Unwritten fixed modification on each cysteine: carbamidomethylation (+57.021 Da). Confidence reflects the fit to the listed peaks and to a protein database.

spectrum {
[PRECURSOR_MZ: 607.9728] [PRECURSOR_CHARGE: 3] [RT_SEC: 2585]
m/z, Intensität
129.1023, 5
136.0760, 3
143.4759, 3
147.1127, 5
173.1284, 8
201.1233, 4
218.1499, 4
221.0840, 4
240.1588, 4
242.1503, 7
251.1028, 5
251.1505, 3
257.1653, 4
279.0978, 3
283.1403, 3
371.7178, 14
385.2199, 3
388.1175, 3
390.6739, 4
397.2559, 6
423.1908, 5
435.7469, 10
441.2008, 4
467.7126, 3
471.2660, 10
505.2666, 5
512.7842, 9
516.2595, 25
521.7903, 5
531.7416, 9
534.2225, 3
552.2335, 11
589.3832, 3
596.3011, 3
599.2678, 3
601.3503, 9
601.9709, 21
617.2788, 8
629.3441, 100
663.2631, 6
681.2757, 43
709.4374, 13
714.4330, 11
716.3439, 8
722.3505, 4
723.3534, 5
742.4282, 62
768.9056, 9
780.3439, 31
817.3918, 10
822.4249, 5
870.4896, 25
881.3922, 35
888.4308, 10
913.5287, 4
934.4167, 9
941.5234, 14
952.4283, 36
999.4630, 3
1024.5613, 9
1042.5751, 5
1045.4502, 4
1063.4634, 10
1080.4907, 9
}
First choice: REVMLLQATVEEM(ox)EK
Assignment confidence: almost certain, 99%
Modifications: oxidation on M13; Mass error: -2.5 ppm; Cleavages seen: 11 of 14; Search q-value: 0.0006; Protein match: Mitotic chromosome and X-chromosome-associated protein mix-1 (mix-1, Q09591); Organism: Caenorhabditis elegans; Observed mass: 1820.897 Da; Order not fixed by the main ion series: R1-V3, M13-E14
Annotated peaks: {"129.1023": "y1-18", "147.1127": "y1", "173.1284": "internal TV-28", "201.1233": "internal TV", "242.1503": "internal LQ", "371.7178": "b6^2+", "385.2199": "b3", "390.6739": "y6^2+", "423.1908": "y3", "435.7469": "b7^2+", "441.2008": "y7^2+", "467.7126": "y8-18^2+", "471.2660": "b8^2+", "512.7842": "b9-18^2+", "516.2595": "b4", "521.7903": "b9^2+", "531.7416": "y9-18^2+", "534.2225": "y4-18", "552.2335": "y4", "601.3503": "a5", "601.9709": "precursor-18^3+", "617.2788": "y5-64", "629.3441": "b5", "663.2631": "y5-18", "681.2757": "y5", "714.4330": "a6", "716.3439": "y6-64", "742.4282": "b6", "780.3439": "y6", "817.3918": "y7-64", "870.4896": "b7", "881.3922": "y7", "888.4308": "y8-64", "913.5287": "a8", "934.4167": "y8-18", "941.5234": "b8", "952.4283": "y8", "1024.5613": "b9-18", "1042.5751": "b9", "1063.4634": "y9-17", "1080.4907": "y9"}

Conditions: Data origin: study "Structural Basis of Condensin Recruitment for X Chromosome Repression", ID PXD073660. The sample was taken from Caenorhabditis elegans. The study asks how the C. elegans dosage compensation condensin IDC is recruited to the X chromosomes and identifies SDC-3 as an adaptor binding the DPY-27 elbow. Purified recombinant condensin IDC subcomplexes and SDC-3 fragments were cross-linked with BS3 and analysed by cross-linking mass spectrometry to support cryo-EM structural modelling. Recorded for this sample: treatment: BS3 cross-linking; dose: 0.5 mM BS3; extract: in-gel trypsin digest of cross-linked bands. Cleaved with trypsin. The mass spectrometer was Orbitrap Ascend.